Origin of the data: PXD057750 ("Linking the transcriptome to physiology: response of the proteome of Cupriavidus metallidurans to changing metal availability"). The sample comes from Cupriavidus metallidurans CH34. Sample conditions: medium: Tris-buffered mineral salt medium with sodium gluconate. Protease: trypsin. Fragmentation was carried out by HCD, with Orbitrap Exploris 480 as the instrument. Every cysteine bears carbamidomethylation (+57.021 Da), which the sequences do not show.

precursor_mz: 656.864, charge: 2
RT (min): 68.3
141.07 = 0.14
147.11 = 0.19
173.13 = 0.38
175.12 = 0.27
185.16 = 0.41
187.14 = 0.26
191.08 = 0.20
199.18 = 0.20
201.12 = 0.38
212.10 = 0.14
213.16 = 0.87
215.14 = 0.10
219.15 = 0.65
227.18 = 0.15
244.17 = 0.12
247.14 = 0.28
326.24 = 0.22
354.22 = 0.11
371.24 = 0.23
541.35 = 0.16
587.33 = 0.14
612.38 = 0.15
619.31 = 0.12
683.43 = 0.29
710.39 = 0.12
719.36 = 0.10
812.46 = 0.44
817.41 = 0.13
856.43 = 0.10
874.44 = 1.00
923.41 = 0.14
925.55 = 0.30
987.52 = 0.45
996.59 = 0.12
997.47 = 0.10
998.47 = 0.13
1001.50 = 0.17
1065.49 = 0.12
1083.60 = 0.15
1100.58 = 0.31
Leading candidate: GTASAIEAAGIPVR
Chance of being right: 0.99
Mods: none
Monoisotopic mass: 1311.7147 Da
Backbone bonds with an ion: 8 of 13
Protein match: Carbamoyl phosphate synthase large chain (carB, Q1LLA4)
Order taken from the database: G1-S4, G10-I11, P12-V13
Interpreted peaks: 812.46 [y8+], 925.55 [y9+], 683.43 [y7+], 175.12 [y1+], 371.24 [y3+], 541.35 [y5+], 612.38 [y6+], 141.07 [b2-H2O+], 212.10 [b3-H2O+], 996.59 [y10+], 354.22 [y3-NH3+]